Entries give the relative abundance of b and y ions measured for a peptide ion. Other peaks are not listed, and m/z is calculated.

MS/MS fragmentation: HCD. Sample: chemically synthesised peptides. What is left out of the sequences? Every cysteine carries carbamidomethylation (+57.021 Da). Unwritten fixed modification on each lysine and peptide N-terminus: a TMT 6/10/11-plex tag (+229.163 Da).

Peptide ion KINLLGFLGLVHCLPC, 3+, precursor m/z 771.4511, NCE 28
<pre>
- 179.048 (96) <y_1>
- 276.101 (1000) <y_2>
- 389.185 (85) <y_3>
- 464.323 (32) <b_4^2>
- 520.865 (128) <b_5^2>
- 549.376 (53) <b_6^2>
- 622.910 (96) <b_7^2>
- 679.452 (170) <b_8^2>
- 686.275 (32) <y_5>
- 707.963 (128) <b_9^2>
- 764.505 (255) <b_10^2>
- 814.039 (372) <b_11^2>
- 814.555 (245) <b_3>
- 882.569 (192) <b_12^2>
- 962.584 (266) <b_13^2>
- 1019.126 (585) <b_14^2>
- 1272.623 (43) <y_11>
</pre>

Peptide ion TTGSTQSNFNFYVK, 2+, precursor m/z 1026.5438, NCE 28
<pre>
- 331.218 (290) <b_1>
- 376.276 (1000) <y_1>
- 432.266 (230) <b_2>
- 475.344 (430) <y_2>
- 489.287 (100) <b_3>
- 576.319 (160) <b_4>
- 638.407 (350) <y_3>
- 677.367 (170) <b_5>
- 785.476 (170) <y_4>
- 805.425 (220) <b_6>
- 892.457 (160) <b_7>
- 899.519 (220) <y_5>
- 1006.500 (170) <b_8>
- 1046.587 (130) <y_6>
- 1153.569 (140) <b_9>
- 1160.630 (110) <y_7>
- 1247.662 (200) <y_8>
- 1267.612 (160) <b_10>
- 1375.721 (100) <y_9>
- 1414.680 (200) <b_11>
- 1476.768 (60) <y_10>
- 1577.743 (150) <b_12>
- 1620.822 (70) <y_12>
- 1676.812 (170) <b_13>
- 1721.870 (40) <y_13>
</pre>

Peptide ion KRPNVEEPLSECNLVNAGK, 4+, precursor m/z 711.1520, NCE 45
<pre>
- 372.268 (30) <b_2^2>
- 376.276 (240) <y_1>
- 394.917 (70) <b_6^3>
- 433.297 (790) <y_2>
- 437.931 (220) <b_7^3>
- 470.282 (540) <b_8^3>
- 477.816 (70) <b_4^2>
- 504.334 (490) <y_3>
- 507.977 (40) <b_9^3>
- 527.350 (40) <b_5^2>
- 536.987 (30) <b_10^3>
- 587.428 (50) <b_1>
- 591.872 (390) <b_6^2>
- 618.377 (920) <y_4>
- 656.393 (1000) <b_7^2>
- 704.919 (550) <b_8^2>
- 717.446 (290) <y_5>
- 743.529 (40) <b_2>
- 761.461 (440) <b_9^2>
- 804.977 (260) <b_10^2>
- 830.530 (20) <y_6>
- 869.499 (300) <b_11^2>
- 944.573 (10) <y_7>
- 949.514 (40) <b_12^2>
- 1006.535 (150) <b_13^2>
- 1053.693 (10) <b_5>
- 1182.736 (50) <b_6>
- 1311.779 (80) <b_7>
- 1408.831 (10) <b_8>
- 1521.915 (10) <b_9>
</pre>